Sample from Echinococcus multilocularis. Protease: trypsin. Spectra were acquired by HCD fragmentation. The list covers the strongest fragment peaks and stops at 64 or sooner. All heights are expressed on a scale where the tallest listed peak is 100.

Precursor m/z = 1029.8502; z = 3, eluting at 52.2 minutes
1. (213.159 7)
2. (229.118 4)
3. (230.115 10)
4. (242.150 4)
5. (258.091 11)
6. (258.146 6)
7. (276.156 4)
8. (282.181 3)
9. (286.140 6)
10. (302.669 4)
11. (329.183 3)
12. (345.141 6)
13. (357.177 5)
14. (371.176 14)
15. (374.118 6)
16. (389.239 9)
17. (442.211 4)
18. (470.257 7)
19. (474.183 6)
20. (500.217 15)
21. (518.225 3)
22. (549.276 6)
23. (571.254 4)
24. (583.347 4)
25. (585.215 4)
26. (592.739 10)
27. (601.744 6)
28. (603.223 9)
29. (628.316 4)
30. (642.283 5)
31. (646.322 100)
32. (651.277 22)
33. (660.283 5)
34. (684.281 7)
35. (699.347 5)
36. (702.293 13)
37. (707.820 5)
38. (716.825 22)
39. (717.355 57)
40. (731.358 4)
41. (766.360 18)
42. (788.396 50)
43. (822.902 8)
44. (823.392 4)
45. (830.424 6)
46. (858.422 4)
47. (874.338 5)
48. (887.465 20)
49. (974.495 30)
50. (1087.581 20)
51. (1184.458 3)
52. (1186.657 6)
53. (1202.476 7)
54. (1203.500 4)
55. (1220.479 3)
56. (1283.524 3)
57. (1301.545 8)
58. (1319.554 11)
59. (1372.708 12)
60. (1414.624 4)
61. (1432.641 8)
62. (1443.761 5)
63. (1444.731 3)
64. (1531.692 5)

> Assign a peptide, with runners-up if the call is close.
TQDEEVGDGTTSVIVLAGEVLSVAAPC[Carbamidomethyl]LEK, 99%

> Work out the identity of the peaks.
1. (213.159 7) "VI internal"
2. (229.118 4) "EV internal"
3. (230.115 10) "b2"
4. (242.150 4) "LAG internal"
5. (258.091 11) "PC[Carbamidomethyl] internal"
6. (258.146 6) "y2-H2O"
7. (276.156 4) "y2"
8. (282.181 3) "unknown"
9. (286.140 6) "EVG internal"
10. (302.669 4) "unknown"
11. (329.183 3) "SVAA internal"
12. (345.141 6) "b3"
13. (357.177 5) "AGEV internal"
14. (371.176 14) "PC[Carbamidomethyl]L internal"
15. (374.118 6) "DEE internal"
16. (389.239 9) "y3"
17. (442.211 4) "APC[Carbamidomethyl]L internal"
18. (470.257 7) "unknown"
19. (474.183 6) "b4"
20. (500.217 15) "PC[Carbamidomethyl]LE internal"
21. (518.225 3) "unknown"
22. (549.276 6) "y4"
23. (571.254 4) "unknown"
24. (583.347 4) "unknown"
25. (585.215 4) "b5-H2O"
26. (592.739 10) "unknown"
27. (601.744 6) "unknown"
28. (603.223 9) "b5"
29. (628.316 4) "y5-H2O"
30. (642.283 5) "unknown"
31. (646.322 100) "y5"
32. (651.277 22) "unknown"
33. (660.283 5) "unknown"
34. (684.281 7) "b6-H2O"
35. (699.347 5) "y6-H2O"
36. (702.293 13) "b6"
37. (707.820 5) "unknown"
38. (716.825 22) "unknown"
39. (717.355 57) "y6"
40. (731.358 4) "unknown"
41. (766.360 18) "unknown"
42. (788.396 50) "y7"
43. (822.902 8) "unknown"
44. (823.392 4) "unknown"
45. (830.424 6) "unknown"
46. (858.422 4) "unknown"
47. (874.338 5) "b8"
48. (887.465 20) "y8"
49. (974.495 30) "y9"
50. (1087.581 20) "y10"
51. (1184.458 3) "unknown"
52. (1186.657 6) "y11"
53. (1202.476 7) "b12-H2O"
54. (1203.500 4) "unknown"
55. (1220.479 3) "b12"
56. (1283.524 3) "unknown"
57. (1301.545 8) "b13-H2O"
58. (1319.554 11) "b13"
59. (1372.708 12) "y13"
60. (1414.624 4) "b14-H2O"
61. (1432.641 8) "b14"
62. (1443.761 5) "y14"
63. (1444.731 3) "unknown"
64. (1531.692 5) "b15"

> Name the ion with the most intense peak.
m/z 646.322 is identified as y5, representing the last 5 residues (PCLEK), charge 1+.

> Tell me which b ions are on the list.
b2, b3, b4, b5, b6, b8, b12, b13, b14 and b15.